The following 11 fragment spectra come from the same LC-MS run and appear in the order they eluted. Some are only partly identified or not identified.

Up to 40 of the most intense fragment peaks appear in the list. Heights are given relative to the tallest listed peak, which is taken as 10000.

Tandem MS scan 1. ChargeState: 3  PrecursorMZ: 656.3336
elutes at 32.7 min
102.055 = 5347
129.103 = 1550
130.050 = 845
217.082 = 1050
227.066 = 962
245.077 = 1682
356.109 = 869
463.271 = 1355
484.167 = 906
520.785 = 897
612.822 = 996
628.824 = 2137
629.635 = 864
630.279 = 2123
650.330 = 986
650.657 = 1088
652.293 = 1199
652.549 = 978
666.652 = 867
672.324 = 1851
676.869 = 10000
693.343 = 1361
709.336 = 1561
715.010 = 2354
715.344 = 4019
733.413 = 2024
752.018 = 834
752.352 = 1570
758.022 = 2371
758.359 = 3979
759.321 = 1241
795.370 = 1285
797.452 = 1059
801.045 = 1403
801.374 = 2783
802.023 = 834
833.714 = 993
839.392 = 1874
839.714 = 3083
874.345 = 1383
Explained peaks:
676.869 y12++
102.055 a1+
733.413 y13++
245.077 b2+
129.103 y1-H2O+
650.657 precursor-NH3+++
797.452 y14++
217.082 a2+
650.330 precursor-H2O+++
227.066 b2-H2O+
484.167 b4-H2O+
356.109 b3-H2O+
Match: EDEQIPSHPPRRPSHGK (prob. 90%)

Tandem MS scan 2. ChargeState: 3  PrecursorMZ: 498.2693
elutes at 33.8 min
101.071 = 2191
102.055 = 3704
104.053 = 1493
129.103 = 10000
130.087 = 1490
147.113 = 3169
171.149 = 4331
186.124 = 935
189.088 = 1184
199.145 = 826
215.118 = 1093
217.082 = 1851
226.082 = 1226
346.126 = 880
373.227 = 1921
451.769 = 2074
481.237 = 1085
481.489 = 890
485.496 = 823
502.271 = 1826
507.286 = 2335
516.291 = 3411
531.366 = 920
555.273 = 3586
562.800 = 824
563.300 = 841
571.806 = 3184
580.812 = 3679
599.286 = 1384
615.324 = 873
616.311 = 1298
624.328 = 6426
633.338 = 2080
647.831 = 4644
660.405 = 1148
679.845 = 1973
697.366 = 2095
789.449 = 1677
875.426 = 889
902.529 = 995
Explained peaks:
129.103 y1-H2O+
647.831 y11++
171.149 a2+
102.055 immonium E
555.273 y9++
147.113 y1+
697.366 y12++
130.087 y1-NH3+
875.426 y7+
199.145 b2+
Match: VVGKPHHEEVYAK (prob. 90%)

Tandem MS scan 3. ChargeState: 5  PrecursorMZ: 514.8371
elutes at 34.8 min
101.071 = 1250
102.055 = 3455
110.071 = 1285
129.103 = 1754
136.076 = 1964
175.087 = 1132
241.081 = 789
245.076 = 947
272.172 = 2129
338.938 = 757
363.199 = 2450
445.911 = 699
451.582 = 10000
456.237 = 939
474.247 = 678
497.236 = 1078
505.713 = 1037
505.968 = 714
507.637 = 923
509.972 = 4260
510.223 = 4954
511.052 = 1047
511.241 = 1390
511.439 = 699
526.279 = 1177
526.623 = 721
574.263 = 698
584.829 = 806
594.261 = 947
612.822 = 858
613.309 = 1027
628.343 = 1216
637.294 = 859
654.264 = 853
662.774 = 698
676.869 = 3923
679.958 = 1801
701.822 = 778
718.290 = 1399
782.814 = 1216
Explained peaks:
451.582 y12+++
676.869 y12++
102.055 a1+
129.103 y1-H2O+
511.241 precursor-H2O^5
110.071 immonium H
101.071 immonium Q
628.343 y11++
245.076 b2+
584.829 y10++
511.439 precursor-H2O^5 isotope
Match: EDEDDEDEQIPSHPPRRPSHGK (prob. 60%)

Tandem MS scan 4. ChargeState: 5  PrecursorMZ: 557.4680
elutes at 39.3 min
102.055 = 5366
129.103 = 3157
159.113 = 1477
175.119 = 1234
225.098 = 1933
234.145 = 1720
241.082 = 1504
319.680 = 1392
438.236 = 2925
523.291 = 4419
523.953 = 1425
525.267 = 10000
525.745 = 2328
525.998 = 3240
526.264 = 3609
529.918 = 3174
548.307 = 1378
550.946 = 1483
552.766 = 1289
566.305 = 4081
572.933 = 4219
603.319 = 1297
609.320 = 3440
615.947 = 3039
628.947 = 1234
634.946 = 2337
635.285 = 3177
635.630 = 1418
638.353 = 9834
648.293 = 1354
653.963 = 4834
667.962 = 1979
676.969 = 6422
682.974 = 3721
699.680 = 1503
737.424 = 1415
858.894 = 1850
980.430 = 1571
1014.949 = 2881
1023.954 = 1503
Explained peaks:
525.267 y5+
638.353 y6+
102.055 immonium E
653.963 b18+++
572.933 b15+++
682.974 b19+++
529.918 b14+++
129.103 y1-H2O+
615.947 b16+++
438.236 y4+
1014.949 b19-H2O++
225.098 b2+
858.894 b15++
234.145 y2+
980.430 b18++
1023.954 b19++
737.424 y7+
319.680 y6++
Match: SHGGRKQGQHQQQ(+0.98)EEEGGSVLSGFSK (prob. 20%) or SHGGRKQGQHQ(+0.98)QQEEEGGSVLSGFSK (prob. 20%) or SHGGRKQGQHQQ(+0.98)QEEEGGSVLSGFSK (prob. 15%) or SHGGRKQ(+0.98)GQHQQQEEEGGSVLSGFSK (prob. 15%)
These differ only in where the modification sits.

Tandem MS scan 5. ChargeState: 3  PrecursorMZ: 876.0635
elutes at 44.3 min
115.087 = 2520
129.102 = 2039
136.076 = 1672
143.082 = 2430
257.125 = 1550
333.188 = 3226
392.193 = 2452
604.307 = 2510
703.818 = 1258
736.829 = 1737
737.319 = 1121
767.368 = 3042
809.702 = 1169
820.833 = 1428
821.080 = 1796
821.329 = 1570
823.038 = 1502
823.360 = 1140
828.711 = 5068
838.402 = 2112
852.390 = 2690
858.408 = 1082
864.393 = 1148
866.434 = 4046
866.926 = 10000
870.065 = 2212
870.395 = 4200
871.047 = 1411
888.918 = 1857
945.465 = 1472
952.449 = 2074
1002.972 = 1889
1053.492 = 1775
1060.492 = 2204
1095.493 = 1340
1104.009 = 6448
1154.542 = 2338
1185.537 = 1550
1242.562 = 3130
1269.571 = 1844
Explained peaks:
1104.009 y20++
828.711 y23+++
870.395 precursor-NH3+++
333.188 y3+
1242.562 y23++
767.368 y7+
852.390 y24+++
115.087 a2+
604.307 y6+
143.082 b2+
1154.542 y11+
870.065 precursor-H2O+++
1060.492 y19++
838.402 y8+
952.449 y9+
1002.972 y18++
888.918 y16++
1269.571 y12+
1053.492 y10+
736.829 b14++
136.076 immonium Y
257.125 b4+
1185.537 y21++
945.465 y17++
1095.493 y20-NH3++
703.818 y13++
809.702 y22+++
Match: AAGGYSDDINKQHDTTNAYGVDTGR (prob. 99%)

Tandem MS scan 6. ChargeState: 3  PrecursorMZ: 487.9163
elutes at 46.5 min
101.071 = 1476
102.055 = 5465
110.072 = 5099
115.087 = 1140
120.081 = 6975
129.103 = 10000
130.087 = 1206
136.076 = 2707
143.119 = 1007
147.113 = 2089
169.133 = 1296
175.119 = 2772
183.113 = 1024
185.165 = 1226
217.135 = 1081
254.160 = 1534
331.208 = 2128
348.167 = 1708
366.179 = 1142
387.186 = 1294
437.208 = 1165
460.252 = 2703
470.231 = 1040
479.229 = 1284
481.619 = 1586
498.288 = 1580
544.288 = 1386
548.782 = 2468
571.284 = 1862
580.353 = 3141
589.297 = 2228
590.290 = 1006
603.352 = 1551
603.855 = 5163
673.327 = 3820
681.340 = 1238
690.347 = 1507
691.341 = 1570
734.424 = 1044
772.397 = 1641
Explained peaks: none made
Match: none found

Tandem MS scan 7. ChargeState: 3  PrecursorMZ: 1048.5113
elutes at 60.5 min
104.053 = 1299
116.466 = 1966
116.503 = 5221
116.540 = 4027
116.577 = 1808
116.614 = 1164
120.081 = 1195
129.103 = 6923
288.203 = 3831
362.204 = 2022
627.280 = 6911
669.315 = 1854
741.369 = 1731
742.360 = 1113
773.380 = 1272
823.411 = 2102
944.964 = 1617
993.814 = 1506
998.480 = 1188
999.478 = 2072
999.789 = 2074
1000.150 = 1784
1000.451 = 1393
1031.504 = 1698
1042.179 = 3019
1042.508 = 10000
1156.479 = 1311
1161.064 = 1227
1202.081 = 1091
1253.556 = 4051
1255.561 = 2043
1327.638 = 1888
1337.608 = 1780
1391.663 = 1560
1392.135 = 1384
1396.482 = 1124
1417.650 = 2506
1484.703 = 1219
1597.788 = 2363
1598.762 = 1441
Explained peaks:
1042.508 precursor-NH3+++
129.103 y1-H2O+
1042.179 precursor-H2O+++
1417.650 y12+
1597.788 b13+
823.411 b7+
999.478 y9+ isotope
362.204 y3+
669.315 b11++
1337.608 b11+
741.369 y7+
944.964 b15++
773.380 y13++
1484.703 b12+
120.081 immonium F
998.480 y9+
Match: RFYLAGN(+0.98)QEQEFLKYQQEQGGHQSQK as its M+1 isotope (prob. 75%)

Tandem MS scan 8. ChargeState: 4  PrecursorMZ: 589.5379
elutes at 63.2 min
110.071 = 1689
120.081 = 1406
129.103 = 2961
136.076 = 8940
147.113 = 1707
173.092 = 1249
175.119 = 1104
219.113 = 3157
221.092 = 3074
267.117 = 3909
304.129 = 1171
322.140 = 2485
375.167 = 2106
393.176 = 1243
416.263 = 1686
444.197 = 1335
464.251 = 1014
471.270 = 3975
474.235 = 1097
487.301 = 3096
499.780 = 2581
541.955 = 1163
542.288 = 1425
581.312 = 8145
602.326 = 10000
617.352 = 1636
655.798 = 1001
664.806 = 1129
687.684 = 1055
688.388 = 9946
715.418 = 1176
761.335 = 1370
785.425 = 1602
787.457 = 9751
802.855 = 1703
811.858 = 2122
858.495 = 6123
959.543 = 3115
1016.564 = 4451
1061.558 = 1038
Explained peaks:
602.326 y5+
136.076 immonium Y
267.117 a2+
487.301 y4+
811.858 b15-H2O++
110.071 immonium H
416.263 y3+
761.335 b14-H2O++
715.418 y6+
175.119 y1+
687.684 y19+++
1061.558 y10+
Match: YMPN(+0.98)HAMTPHISGTTIDAQLR (prob. 45%) or YMPNHAMTPHISGTTIDAQLR as its M+1 isotope (prob. 35%)
The extra dalton could be deamidation or an isotope peak.

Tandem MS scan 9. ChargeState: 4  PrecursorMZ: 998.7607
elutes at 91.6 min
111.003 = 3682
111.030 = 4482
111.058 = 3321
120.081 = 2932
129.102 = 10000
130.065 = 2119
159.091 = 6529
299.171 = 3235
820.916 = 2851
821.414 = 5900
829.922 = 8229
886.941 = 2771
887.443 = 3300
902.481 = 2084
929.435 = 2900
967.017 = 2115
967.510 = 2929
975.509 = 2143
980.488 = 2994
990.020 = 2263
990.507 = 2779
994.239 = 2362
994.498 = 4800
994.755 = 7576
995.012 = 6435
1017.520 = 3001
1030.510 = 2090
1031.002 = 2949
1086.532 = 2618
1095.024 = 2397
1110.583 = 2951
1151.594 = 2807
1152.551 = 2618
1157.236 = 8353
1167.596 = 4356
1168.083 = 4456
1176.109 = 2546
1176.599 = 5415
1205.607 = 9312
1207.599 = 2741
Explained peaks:
1205.607 y11+
829.922 y15++
994.755 precursor-NH3++++ isotope
159.091 immonium W
995.012 precursor-NH3++++ 2nd isotope
821.414 y15-NH3++
994.498 precursor-NH3++++
1167.596 b21++
887.443 y16++ isotope
299.171 b3+
1017.520 b19++
1110.583 b20++
120.081 immonium F
820.916 y15-H2O++
1151.594 y20++
886.941 y16++
1207.599 b22-NH3++
1086.532 y19-NH3++
1095.024 y19++
994.239 precursor-H2O++++
967.017 b18++
1030.510 y18++
902.481 b17++
Match: LNALKPDN(-17.03)RIESEGGLIETWNPNNKPFQC(+57.02)AGVALSR (prob. 30%)

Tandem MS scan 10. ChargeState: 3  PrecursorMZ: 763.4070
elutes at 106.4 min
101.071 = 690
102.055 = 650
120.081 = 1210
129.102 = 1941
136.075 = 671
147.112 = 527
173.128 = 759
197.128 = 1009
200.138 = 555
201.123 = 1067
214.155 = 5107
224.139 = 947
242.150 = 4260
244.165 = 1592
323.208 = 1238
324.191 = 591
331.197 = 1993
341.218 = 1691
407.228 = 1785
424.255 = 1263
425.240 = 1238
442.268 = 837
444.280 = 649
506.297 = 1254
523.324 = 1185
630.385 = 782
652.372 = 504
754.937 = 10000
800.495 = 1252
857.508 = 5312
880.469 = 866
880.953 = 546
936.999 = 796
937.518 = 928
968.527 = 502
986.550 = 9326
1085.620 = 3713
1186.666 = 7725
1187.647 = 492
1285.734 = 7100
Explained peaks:
880.469 y15++
936.999 y16++
102.055 immonium E
Match: TSNILSDVVDLKTSLPEW(+15.99)VR (prob. 25%) or TSNILSDVVDLKTSLP(+15.99)EWVR (prob. 10%)
These differ only in where the modification sits.

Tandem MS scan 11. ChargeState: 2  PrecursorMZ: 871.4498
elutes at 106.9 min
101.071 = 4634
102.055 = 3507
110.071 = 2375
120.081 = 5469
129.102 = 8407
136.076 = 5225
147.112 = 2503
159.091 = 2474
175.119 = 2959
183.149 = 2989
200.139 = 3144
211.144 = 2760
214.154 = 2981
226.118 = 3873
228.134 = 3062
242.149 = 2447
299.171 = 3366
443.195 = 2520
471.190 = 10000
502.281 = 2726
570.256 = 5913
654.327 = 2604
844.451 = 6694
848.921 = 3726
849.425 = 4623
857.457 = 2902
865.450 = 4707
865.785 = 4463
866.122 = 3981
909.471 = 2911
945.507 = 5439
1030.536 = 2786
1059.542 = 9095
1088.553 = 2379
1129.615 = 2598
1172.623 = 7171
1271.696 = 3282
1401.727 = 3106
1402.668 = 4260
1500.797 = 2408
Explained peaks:
101.071 immonium Q
102.055 immonium E
175.119 y1+
1030.536 y9+
1129.615 y10+
159.091 immonium W
1500.797 y13+
Match: SGPQ(+0.98)ELVQQVLSGGWR (prob. 45%) or SGPQELVQQVLSGGWR as its M+1 isotope (prob. 5%)
The extra dalton could be deamidation or an isotope peak.

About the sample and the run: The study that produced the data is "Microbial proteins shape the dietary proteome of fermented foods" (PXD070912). The proteins underwent trypsin digestion. The mass spectrometer used was Orbitrap Exploris 480, with HCD as the fragmentation method.